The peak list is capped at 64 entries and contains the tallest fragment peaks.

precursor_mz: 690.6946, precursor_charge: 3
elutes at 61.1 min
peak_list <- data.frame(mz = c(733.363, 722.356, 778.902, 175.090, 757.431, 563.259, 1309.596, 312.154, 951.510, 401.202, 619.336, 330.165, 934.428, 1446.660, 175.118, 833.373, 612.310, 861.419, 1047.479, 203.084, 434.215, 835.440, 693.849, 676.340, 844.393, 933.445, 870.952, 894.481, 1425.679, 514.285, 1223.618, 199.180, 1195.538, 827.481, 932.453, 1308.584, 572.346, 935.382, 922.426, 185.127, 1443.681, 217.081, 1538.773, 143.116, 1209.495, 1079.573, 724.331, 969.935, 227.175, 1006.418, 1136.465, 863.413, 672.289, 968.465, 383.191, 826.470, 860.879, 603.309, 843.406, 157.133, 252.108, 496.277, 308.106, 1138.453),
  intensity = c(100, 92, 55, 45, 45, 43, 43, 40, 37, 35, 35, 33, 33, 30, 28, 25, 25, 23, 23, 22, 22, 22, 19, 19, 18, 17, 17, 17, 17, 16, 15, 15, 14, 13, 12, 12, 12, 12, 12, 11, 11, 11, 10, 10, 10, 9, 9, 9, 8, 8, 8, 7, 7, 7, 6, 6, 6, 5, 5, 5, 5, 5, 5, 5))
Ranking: {"DTLALIGYGSQGHGQGLNLR": "99%"}
PTMs: none; Calculated mass: 2069.0654 Da; Bonds covered: 13 of 19; Protein: Ketol-acid reductoisomerase, mitochondrial (SMACR_03111, A0A8S8ZUD5); Protein positions: 83-102; Neutral mass: 2069.062 Da; Residues whose order the peaks leave open: D1-T2, G9-S10, G14-Q15, G16-L19
Interpreted peaks: y1 (175.118); y5 (572.346); y7 (757.431); y8 (894.481); y9 (951.510); y10 (1079.573); y12 (1223.618); y12^2 (612.310); y13^2 (693.849); y14^2 (722.356); y15^2 (778.902); y16^2 (835.440); y17^2 (870.952); b2 (217.081); b3 (330.165); b4 (401.202); b5 (514.285); y12-H2O^2 (603.309); y14-H2O (1425.679); y15-H2O (1538.773); b3-H2O (312.154); b4-H2O (383.191); b5-H2O (496.277); internal-LA-CO (157.133); internal-LA (185.127); internal-LI-CO (199.180); internal-LI (227.175); internal-GHG (252.108)

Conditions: The sample was taken from Sordaria macrospora. Experimental condition: strain: R19027 (wild type); genotype: wild type; genome: PRJNA391581; material: mycelium; time: 7 days; medium: BMM liquid medium; method: trypsin digestion, pH 8. Protease: trypsin.